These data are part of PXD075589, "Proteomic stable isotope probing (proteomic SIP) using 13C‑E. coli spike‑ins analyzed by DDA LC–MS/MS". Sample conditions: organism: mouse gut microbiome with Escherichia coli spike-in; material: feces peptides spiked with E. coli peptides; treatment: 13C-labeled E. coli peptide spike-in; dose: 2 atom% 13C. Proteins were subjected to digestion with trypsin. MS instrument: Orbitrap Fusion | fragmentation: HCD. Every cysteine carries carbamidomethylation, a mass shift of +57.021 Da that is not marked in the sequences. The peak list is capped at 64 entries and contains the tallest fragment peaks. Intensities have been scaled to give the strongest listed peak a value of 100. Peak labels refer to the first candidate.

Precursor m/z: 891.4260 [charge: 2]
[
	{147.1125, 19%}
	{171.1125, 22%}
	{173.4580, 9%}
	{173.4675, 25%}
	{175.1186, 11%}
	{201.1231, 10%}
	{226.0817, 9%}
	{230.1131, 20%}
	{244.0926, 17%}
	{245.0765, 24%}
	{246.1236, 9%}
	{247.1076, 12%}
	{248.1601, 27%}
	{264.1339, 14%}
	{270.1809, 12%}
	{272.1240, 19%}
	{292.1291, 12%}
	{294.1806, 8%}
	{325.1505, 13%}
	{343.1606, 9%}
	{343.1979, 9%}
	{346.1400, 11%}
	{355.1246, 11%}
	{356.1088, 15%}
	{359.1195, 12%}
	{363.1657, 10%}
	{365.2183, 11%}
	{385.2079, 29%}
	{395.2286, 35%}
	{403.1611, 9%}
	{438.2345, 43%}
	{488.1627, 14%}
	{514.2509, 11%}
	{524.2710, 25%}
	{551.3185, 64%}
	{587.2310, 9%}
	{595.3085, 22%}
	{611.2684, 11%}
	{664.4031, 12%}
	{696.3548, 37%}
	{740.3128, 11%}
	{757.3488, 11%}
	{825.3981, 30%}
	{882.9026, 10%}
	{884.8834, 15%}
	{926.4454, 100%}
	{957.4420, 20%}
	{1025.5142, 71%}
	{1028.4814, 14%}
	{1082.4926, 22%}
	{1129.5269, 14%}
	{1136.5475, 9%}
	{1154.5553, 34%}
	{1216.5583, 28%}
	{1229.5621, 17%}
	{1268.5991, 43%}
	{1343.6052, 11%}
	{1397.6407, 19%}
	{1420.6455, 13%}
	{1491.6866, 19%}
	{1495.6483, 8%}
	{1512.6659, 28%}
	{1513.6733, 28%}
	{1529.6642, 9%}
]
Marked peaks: {"y(1) +K": 147.1125, "y(2) +T": 248.1601, "y(3) +F": 395.2286, "y(4) +E": 524.2710, "y(5) +A": 595.3085, "y(6) +T": 696.3548, "y(7) +E": 825.3981, "y(8) +T": 926.4454, "y(9) +V": 1025.5142, "y(10) +E": 1154.5553, "y(11) +N": 1268.5991, "y(12) +E": 1397.6407, "y(13) +D": 1512.6659, "b(2) +LG": 171.1125, "b(3) +V": 270.1809, "b(4) +D": 385.2079, "b(5) +E": 514.2509, "y(10)-H2O": 1136.5475, "y(13)-NH3": 1495.6483, "b(6)-NH3": 611.2684, "b(7)-NH3": 740.3128, "internal VT": 201.1231, "internal EN-H2O": 226.0817, "internal EN": 244.0926, "internal DE": 245.0765, "internal GVD": 272.1240, "internal NEV-H2O": 325.1505, "internal NEV": 343.1606, "internal DEN": 359.1195, "internal DENE": 488.1627, "y(13) isotope": 1513.6733}
Top candidate: LGVDENEVTETAEFTK
ID confidence: 0.99
Mods: none | Monoisotopic mass: 1780.8367 Da | Precursor mass error: +0.4 ppm | Bond coverage: 14 of 15 | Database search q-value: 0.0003 | Residues the ladder does not order: L1-G2
Likely co-fragmented peptide: QYAGFSTAAESNAFYR [z=2] - y(1) 175.1186, b(2) 292.1291, b(3) 363.1657, y(8) 957.4420, y(9) 1028.4814, y(10) 1129.5269, y(11) 1216.5583, y(13) 1420.6455, y(14) 1491.6866